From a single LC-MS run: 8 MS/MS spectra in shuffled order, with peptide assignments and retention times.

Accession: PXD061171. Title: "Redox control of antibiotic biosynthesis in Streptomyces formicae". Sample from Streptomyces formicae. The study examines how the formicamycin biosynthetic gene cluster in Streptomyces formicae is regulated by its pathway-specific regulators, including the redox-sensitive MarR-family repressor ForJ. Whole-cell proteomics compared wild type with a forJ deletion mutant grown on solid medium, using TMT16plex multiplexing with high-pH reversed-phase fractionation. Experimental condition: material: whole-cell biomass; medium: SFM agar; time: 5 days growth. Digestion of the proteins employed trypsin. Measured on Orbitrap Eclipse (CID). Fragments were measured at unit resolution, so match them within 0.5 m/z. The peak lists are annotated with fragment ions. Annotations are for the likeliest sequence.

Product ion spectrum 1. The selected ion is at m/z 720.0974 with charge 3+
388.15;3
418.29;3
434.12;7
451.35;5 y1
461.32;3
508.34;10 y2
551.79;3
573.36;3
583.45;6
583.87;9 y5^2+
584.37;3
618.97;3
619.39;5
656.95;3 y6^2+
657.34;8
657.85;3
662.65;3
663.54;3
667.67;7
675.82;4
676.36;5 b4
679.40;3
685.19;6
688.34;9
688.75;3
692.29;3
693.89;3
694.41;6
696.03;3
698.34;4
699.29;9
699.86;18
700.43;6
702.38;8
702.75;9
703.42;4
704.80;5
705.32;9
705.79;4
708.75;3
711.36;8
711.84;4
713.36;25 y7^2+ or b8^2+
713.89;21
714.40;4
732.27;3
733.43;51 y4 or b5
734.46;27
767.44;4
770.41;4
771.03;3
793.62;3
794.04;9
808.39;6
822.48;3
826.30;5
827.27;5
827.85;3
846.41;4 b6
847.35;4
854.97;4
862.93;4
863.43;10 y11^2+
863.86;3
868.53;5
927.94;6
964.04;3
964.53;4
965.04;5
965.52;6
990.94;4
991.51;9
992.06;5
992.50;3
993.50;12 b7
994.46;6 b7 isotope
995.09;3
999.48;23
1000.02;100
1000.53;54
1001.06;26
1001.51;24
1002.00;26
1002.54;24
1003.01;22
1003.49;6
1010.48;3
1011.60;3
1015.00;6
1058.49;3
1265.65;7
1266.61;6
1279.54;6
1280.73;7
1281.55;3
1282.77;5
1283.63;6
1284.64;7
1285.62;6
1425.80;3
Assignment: (tmtpro)-EANGGIFK(tmtpro)PQGK(tmtpro)
Confidence: 0.99
Elution time: 60.3 minutes

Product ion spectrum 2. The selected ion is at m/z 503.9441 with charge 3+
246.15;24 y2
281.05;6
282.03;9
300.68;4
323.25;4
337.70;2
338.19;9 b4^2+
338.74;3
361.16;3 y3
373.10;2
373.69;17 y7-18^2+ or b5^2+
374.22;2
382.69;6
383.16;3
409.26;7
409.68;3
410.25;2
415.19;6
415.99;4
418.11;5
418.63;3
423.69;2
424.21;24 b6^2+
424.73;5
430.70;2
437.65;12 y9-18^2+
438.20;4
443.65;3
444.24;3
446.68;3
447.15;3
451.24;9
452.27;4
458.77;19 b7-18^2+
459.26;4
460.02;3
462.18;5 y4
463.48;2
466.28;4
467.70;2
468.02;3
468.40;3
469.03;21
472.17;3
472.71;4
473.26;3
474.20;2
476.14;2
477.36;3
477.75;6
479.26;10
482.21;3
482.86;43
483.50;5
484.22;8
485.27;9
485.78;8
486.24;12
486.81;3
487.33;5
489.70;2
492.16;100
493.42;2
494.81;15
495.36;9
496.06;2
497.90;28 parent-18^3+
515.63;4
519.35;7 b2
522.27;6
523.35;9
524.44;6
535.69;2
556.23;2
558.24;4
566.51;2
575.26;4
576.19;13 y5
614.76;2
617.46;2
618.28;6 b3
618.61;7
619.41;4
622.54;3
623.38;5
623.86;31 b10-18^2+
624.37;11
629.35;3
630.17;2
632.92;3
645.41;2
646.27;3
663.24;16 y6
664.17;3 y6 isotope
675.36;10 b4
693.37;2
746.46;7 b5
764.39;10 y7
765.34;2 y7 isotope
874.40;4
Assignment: (tmtpro)-ITVGATSNTDAR
Confidence: 0.99
Elution time: 50.1 minutes

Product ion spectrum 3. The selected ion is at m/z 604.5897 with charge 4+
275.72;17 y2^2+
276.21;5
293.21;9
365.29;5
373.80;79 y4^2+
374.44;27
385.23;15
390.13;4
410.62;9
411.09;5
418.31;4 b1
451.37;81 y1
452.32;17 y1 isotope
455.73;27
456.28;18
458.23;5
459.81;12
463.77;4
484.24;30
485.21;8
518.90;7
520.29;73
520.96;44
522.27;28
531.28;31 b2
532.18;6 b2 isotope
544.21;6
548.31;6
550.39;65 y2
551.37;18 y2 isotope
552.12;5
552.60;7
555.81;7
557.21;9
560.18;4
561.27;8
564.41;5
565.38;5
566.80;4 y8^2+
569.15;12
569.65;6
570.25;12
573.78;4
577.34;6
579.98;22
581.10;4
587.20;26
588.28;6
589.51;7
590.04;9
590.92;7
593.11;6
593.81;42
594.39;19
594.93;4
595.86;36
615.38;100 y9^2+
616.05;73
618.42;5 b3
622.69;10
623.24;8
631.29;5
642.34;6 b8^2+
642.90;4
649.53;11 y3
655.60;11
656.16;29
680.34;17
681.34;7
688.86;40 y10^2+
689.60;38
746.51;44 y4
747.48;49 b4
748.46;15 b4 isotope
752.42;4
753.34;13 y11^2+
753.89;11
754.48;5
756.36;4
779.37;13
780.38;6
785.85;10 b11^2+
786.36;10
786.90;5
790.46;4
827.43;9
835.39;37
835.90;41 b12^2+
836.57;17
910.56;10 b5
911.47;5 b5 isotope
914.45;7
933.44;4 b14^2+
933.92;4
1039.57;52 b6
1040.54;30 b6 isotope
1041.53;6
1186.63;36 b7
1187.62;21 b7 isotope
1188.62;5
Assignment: (tmtpro)-LLSEYEFPGDDVPVVK(tmtpro)
Confidence: 0.99
Elution time: 93.6 minutes

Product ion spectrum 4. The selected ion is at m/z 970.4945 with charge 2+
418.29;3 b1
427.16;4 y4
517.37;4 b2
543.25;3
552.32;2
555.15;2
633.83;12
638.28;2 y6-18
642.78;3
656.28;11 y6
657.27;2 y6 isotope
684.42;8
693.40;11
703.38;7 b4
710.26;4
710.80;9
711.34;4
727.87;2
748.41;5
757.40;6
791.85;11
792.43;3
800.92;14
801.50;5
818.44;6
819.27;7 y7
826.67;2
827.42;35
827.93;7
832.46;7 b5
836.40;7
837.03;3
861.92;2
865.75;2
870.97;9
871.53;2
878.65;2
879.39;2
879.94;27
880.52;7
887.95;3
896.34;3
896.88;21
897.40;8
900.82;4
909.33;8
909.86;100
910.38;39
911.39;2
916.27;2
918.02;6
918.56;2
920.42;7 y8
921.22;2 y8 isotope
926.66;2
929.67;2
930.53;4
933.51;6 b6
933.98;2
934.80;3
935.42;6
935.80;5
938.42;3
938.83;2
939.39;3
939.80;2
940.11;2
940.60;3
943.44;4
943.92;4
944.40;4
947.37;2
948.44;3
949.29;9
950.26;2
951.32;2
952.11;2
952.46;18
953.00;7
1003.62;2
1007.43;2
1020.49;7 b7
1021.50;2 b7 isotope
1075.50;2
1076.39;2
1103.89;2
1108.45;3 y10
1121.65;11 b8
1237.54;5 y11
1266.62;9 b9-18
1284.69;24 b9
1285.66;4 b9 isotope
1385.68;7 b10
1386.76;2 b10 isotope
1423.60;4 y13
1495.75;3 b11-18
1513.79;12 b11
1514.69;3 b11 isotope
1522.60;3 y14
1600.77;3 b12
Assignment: (tmtpro)-IVSVETSTYTQSASY
Confidence: 0.99
Elution time: 74.3 minutes

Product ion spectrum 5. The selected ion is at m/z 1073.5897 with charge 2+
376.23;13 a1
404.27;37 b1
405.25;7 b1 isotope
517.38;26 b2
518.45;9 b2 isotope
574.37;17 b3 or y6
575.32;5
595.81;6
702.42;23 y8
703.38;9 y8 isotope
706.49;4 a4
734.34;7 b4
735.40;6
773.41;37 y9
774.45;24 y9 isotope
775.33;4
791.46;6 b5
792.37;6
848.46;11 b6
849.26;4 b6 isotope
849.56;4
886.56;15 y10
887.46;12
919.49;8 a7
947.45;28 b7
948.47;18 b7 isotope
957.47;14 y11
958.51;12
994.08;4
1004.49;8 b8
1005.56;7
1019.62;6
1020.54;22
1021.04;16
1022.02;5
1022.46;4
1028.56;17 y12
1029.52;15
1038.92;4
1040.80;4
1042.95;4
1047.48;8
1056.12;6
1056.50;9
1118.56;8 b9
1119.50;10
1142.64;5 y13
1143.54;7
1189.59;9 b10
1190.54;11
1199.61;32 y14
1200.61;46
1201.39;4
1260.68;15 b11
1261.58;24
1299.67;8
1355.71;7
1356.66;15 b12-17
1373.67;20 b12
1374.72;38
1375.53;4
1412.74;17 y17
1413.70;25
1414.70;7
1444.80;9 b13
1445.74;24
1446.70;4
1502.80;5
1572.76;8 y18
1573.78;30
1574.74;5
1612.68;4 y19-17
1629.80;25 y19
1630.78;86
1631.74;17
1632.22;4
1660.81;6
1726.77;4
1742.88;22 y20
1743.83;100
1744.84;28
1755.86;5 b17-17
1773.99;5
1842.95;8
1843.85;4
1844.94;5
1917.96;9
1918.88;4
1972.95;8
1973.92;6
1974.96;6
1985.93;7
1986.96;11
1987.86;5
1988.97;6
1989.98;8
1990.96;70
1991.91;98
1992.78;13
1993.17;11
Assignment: (tmtpro)-VIGC(cam)GGVGNAAIAGASLAGAR
Confidence: 0.99
Elution time: 74.1 minutes

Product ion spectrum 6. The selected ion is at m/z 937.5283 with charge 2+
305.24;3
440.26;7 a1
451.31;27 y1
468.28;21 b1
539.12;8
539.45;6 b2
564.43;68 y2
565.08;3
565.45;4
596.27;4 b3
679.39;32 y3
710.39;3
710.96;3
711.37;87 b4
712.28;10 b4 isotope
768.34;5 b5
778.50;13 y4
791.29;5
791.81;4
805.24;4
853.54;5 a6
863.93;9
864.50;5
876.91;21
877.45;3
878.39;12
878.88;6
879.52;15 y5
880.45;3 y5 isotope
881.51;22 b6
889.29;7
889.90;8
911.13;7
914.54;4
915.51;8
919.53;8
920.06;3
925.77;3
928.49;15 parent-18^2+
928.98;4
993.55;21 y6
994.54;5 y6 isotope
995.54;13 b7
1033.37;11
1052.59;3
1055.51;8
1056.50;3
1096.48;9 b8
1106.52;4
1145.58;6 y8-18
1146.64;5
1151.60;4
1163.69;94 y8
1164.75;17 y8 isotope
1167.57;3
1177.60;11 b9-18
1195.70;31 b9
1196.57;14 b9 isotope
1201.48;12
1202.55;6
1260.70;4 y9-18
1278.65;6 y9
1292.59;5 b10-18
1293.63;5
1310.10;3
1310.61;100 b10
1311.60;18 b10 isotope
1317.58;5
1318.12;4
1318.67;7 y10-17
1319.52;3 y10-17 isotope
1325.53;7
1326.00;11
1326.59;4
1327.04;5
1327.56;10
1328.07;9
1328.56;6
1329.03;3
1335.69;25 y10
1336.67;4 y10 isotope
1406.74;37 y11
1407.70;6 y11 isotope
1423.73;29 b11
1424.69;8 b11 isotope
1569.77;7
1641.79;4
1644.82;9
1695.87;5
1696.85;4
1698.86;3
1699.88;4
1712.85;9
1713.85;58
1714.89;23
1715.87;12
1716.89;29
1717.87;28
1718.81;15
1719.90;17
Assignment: (tmtpro)-YAGDGINTVDLK(tmtpro)
Confidence: 0.99
Elution time: 70.3 minutes

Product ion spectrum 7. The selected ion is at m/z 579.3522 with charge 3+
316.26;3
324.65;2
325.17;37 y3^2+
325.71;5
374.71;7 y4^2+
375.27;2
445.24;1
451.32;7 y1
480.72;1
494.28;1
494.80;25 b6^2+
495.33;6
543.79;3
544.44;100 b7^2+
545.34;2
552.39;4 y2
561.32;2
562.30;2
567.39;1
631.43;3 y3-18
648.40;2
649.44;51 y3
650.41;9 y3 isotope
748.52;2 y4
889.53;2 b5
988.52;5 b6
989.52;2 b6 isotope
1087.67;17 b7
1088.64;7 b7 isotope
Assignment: (tmtpro)-VIEQDVVPTK(tmtpro)
Confidence: 0.99
Elution time: 68.0 minutes

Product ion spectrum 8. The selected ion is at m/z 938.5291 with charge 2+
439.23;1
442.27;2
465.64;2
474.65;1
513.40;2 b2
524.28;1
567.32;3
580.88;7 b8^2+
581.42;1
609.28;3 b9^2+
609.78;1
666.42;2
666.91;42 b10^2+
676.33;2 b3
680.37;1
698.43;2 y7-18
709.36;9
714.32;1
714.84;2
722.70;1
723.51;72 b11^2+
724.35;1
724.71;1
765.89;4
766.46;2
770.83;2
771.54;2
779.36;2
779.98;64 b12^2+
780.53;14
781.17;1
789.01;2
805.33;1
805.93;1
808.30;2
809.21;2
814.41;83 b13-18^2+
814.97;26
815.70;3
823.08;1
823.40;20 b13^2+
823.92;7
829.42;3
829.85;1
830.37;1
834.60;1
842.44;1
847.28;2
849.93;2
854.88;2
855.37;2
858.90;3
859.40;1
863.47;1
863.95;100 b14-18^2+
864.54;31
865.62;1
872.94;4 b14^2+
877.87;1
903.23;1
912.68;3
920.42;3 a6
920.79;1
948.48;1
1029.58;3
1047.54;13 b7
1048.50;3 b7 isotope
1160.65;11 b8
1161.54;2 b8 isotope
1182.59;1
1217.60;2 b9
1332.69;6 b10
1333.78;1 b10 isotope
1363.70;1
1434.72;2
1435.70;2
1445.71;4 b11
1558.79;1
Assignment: (tmtpro)-HAYGNTVLGDLLSVL
Confidence: 0.99
Elution time: 113.6 minutes